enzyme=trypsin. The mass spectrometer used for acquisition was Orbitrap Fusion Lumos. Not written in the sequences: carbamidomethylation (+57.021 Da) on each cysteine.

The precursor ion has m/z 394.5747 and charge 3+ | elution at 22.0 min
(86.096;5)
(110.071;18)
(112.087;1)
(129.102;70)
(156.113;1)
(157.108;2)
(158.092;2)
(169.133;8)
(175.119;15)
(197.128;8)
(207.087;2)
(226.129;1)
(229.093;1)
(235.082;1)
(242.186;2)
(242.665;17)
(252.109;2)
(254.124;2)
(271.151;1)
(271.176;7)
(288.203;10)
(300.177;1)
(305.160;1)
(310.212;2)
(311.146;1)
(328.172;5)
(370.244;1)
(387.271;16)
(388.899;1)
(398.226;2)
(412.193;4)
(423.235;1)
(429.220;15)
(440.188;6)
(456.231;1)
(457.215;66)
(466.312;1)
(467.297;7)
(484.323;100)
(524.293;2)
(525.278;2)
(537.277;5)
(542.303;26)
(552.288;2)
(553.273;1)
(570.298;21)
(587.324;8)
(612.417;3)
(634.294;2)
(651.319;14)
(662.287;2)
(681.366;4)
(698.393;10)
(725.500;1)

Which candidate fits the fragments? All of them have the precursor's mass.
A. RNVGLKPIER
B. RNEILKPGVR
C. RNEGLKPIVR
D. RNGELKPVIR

D, which is RNGELKPVIR. b and y ions with a match: 2 for A, 2 for B, 11 for C and 13 for D.

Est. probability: 99%
Ions assigned:
175.119,y1
288.203,y2
387.271,y3
484.323,y4
242.665,y4(2+)
612.417,y5
725.500,y6
271.151,b2
328.172,b3
457.215,b4
570.298,b5
698.393,b6
398.226,b7(2+)
157.108,y1-H2O
158.092,y1-NH3
271.176,y2-NH3
370.244,y3-NH3
466.312,y4-H2O
467.297,y4-NH3
254.124,b2-NH3
311.146,b3-NH3
440.188,b4-NH3
552.288,b5-H2O
553.273,b5-NH3
681.366,b6-NH3
300.177,a3
429.220,a4
542.303,a5
388.899,precursor-NH3(3+)
169.133,int. PV-CO
197.128,int. PV
242.186,int. LK
310.212,int. PVI
86.096,Imm-L/I
112.087,Imm-R-NH3